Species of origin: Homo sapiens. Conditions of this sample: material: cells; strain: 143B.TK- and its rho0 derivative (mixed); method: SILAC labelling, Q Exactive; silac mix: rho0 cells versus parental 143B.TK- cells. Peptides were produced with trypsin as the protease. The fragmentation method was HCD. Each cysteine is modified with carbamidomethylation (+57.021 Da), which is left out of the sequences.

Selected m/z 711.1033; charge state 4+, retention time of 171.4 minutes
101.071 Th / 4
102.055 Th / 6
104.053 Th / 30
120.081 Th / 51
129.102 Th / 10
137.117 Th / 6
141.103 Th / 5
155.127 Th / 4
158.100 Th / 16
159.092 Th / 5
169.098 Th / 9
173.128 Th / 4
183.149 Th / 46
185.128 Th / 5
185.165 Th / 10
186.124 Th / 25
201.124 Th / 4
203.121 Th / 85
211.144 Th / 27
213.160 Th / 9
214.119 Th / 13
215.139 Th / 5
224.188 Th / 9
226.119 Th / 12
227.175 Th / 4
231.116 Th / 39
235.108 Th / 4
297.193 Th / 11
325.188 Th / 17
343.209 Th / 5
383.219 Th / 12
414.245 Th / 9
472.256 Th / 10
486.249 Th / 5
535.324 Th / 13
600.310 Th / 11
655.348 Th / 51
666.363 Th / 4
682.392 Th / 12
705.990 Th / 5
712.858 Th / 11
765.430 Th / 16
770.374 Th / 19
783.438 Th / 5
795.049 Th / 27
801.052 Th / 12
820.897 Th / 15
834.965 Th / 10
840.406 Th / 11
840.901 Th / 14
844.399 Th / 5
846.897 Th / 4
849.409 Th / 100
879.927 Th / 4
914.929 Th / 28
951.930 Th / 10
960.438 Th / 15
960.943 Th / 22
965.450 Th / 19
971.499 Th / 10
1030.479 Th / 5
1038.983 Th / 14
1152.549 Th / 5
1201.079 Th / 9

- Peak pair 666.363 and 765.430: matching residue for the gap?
  Peak-to-peak difference 99.067; matches valine (V), residue mass 99.068.

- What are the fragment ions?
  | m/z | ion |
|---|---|
| 101.07 | immonium Q |
| 102.06 | immonium E |
| 104.05 | immonium M |
| 120.08 | immonium F |
| 141.10 | int PA-CO |
| 169.10 | int PA |
| 183.15 | int PI-CO |
| 203.12 | a2+ |
| 211.14 | int PI |
| 226.12 | int PQ |
| 231.12 | b2+ |
| 325.19 | int PAGV |
| 343.21 | y3+ |
| 414.25 | y4+ |
| 472.26 | int PAGVF |
| 486.25 | y9++ |
| 535.32 | int PIPAGV |
| 600.31 | y6+ |
| 655.35 | y12++ |
| 666.36 | b7+ |
| 712.86 | y13++ |
| 765.43 | b8+ |
| 770.37 | y14++ |
| 801.05 | y23+++ |
| 820.90 | y15++ |
| 840.41 | y16-H2O++ |
| 840.90 | y16-NH3++ |
| 849.41 | y16++ |
| 914.93 | y17++ |
| 965.45 | y18++ |
| 971.50 | y9+ |
| 1030.48 | y19-NH3++ |
| 1038.98 | y19++ |
| 1152.55 | y22++ |
| 1201.08 | y23++ |

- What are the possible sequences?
  MVPIPAGVFTMGTDDPQIKQDGEAPAR
Confidence: 99%
Other possibilities: none close

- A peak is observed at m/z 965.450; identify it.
  Peak at m/z 965.450, assigned y18++: the last 18 residues (TMGTDDPQIKQDGEAPAR), charge 2+.